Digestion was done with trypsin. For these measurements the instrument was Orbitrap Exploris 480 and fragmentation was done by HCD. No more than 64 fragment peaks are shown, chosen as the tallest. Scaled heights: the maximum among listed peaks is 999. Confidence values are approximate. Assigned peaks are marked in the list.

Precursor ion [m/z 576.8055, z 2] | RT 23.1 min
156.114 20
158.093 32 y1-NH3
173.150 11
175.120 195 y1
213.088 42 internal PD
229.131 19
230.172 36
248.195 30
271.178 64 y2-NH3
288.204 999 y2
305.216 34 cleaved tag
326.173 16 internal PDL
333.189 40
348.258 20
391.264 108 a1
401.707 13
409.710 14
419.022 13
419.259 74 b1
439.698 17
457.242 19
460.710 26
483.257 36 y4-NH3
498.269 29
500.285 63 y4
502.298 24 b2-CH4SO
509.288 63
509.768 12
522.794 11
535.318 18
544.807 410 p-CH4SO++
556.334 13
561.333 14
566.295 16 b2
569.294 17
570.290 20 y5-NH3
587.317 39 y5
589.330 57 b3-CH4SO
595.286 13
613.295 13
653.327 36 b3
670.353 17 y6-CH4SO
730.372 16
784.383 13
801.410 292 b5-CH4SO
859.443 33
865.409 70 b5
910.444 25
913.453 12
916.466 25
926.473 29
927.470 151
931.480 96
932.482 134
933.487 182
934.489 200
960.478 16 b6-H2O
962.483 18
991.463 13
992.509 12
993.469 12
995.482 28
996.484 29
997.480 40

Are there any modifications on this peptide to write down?
Yes, as follows: a TMTpro tag on the N-terminus and oxidation on M2.

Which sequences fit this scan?
(+304.21)-NM(+15.99)SPDLR
Confidence: almost certain